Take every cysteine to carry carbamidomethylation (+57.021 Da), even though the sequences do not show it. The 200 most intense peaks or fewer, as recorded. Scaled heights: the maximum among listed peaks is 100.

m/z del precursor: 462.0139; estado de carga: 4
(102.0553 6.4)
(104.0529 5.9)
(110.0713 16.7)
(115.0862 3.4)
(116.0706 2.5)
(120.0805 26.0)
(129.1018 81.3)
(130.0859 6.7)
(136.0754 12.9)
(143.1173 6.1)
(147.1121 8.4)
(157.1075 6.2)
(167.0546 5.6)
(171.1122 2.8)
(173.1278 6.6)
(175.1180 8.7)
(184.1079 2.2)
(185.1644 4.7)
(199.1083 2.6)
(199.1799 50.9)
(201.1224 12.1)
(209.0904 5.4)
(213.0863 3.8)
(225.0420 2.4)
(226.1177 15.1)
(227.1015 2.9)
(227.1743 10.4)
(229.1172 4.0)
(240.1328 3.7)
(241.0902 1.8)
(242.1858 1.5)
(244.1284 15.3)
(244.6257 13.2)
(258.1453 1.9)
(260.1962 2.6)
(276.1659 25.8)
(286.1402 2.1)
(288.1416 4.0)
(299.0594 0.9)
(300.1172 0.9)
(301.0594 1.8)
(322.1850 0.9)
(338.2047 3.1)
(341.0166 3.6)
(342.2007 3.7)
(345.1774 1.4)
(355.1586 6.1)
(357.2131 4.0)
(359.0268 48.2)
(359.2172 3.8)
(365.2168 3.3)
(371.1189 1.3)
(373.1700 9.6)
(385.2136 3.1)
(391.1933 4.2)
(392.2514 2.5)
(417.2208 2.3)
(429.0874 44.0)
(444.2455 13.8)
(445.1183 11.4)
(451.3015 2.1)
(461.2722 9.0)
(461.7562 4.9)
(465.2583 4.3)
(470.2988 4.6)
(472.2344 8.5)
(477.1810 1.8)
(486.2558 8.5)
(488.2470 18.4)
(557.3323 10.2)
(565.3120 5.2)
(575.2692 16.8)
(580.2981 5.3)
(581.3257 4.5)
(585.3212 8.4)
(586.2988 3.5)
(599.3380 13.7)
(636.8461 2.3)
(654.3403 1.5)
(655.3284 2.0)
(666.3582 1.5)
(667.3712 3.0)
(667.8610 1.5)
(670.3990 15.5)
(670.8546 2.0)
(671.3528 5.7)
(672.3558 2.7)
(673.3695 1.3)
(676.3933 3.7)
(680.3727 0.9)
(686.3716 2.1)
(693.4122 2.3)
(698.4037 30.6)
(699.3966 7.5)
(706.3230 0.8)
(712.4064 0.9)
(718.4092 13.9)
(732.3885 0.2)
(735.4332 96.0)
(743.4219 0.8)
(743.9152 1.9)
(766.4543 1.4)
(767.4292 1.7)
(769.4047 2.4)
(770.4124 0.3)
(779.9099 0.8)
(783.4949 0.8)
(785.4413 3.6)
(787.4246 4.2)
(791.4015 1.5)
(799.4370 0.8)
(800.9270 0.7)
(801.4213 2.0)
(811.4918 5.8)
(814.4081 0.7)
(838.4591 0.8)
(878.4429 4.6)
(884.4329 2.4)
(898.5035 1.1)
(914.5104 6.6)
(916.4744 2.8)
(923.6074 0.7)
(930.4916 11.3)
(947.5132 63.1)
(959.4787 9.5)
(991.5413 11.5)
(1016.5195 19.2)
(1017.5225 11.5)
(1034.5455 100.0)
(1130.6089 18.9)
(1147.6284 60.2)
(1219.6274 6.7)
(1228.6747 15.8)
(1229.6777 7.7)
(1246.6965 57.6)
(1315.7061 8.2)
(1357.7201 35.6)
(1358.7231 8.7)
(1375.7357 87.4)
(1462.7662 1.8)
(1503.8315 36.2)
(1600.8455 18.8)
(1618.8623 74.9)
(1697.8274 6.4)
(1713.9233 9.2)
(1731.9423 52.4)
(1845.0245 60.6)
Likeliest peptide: LIDKEVISPDTRRFR
P(correct): 99%
Chemical formula: C81H137N25O24
Bond coverage: 11 of 14
Protein match: NADH-cytochrome b5 reductase 3 (Cyb5r3, Q9DCN2)
Organism: Mus musculus
Neutral mass: 1844.026 Da
Order taken from the database: P9-D10, T11-R13
Interpreted peaks: y8 1034.5455 | y5 735.4332 | y11 1375.7357 | y13 1618.8623 | y7 947.5132 | precursor 1845.0245 | y9 1147.6284 | y10 1246.6965 | y14 1731.9423 | a2 199.1799 | y12 1503.8315 | y11-H2O 1357.7201 | b6 698.4037 | F immonium 120.0805 | y9-NH3 1130.6089 | y13-H2O 1600.8455 | y10-H2O 1228.6747 | internal DK 244.1284 | y5-NH3 718.4092 | b5 599.3380 | internal IS 201.1224 | y7-NH3 930.4916 | b2 227.1743 | internal DKE 373.1700 | y14-H2O 1713.9233 | y1 175.1180 | y11-H2O isotope 1358.7231 | internal IDKE 486.2558 | internal DKEV 472.2344 | y10-H2O isotope 1229.6777 | internal IS-CO 173.1278 | E immonium 102.0553 | y1-H2O 157.1075 | internal DKE-H2O 355.1586 | b7 811.4918 | y9-H2O++ 565.3120 | b4 470.2988 | b5-H2O 581.3257 | y7-H2O++ 465.2583 | internal IDK 357.2131 | internal ID 229.1172 | internal PD 213.0863 | y5-H2O++ 359.2172 | b3 342.2007 | internal KE-H2O 240.1328 | y6-NH3++ 417.2208 | y13-NH3++ 801.4213 | internal KE 258.1453 | y2 322.1850 | internal SPD 300.1172 | a7 783.4949 | y12-H2O++ 743.4219 | y13-H2O++ 800.9270

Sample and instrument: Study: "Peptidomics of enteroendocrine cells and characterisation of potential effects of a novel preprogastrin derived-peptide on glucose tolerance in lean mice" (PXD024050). Sample: Mus musculus. Peptides analyzed as is, no protease digest. Data acquired on Q Exactive.